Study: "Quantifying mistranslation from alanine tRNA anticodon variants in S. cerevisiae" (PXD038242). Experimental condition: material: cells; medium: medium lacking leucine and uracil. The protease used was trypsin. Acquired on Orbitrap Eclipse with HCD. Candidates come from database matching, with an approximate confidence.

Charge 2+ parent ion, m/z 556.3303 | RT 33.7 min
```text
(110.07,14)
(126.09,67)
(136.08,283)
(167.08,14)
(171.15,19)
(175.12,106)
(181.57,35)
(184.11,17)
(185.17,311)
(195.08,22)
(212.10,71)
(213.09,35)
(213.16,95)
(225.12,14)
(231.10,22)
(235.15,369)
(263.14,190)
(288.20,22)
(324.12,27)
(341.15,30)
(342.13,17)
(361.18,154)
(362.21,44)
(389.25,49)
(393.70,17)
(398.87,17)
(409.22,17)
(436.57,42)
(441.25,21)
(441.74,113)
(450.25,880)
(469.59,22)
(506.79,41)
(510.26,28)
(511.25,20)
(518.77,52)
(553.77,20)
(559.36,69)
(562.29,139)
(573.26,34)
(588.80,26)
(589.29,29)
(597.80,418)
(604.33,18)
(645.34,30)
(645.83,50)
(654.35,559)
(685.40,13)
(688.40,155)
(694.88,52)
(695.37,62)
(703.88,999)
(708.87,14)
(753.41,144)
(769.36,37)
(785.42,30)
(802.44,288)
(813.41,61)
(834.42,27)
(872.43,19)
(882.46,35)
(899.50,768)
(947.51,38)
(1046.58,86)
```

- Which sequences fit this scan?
  VLPNEK[Acetyl]TLR
Confidence: 99%

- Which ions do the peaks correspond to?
  175.12 (y1) | 288.20 (y2) | 389.25 (y3) | 559.36 (y4) | 688.40 (y5) | 802.44 (y6) | 899.50 (y7) | 450.25 (y7++) | 506.79 (y8++) | 213.16 (b2) | 362.21 (b6++) | 785.42 (y6-NH3) | 441.25 (y7-H2O++) | 441.74 (y7-NH3++) | 185.17 (a2) | 184.11 (int(PN-CO)) | 212.10 (int(PN)) | 341.15 (int(PNE)) | 511.25 (int(PNEK[Acetyl])) | 126.09 (imm. K(ac)-NH3)